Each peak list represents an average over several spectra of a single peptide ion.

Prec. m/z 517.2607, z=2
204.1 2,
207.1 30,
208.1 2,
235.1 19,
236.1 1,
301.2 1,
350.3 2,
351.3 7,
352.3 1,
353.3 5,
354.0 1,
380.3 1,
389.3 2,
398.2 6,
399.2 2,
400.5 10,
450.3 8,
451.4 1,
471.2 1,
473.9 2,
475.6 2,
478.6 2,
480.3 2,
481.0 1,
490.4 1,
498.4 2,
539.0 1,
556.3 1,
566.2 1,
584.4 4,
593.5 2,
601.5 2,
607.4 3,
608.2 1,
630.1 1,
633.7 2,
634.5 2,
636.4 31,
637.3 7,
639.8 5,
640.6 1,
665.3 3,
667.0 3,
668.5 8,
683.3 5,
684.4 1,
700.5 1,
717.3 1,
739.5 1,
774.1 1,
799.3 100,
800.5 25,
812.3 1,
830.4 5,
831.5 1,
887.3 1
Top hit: SFYWVFGK
Confidence in the match: very high
Alternatives: -
Modifications: none
Calculated mass: 1032.5069 Da
Intensity explained: 73%
Protein: Uncharacterized protein C777.12c (SPCC777.12c, O74551)
Annotation:
204.1: y2
207.1: a2
235.1: b2
351.3: y3
352.3: y3 isotope
398.2: b3
399.2: b3 isotope
400.5: y6^2
450.3: y4
451.4: y4 isotope
473.9: y7^2
584.4: b4
636.4: y5
637.3: y5 isotope
665.3: b5-18
683.3: b5
684.4: b5 isotope
799.3: y6
830.4: b6
831.5: b6 isotope

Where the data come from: Species: Schizosaccharomyces pombe. Precursor fragmentation: CID. Fragment tolerance: 0.5 m/z.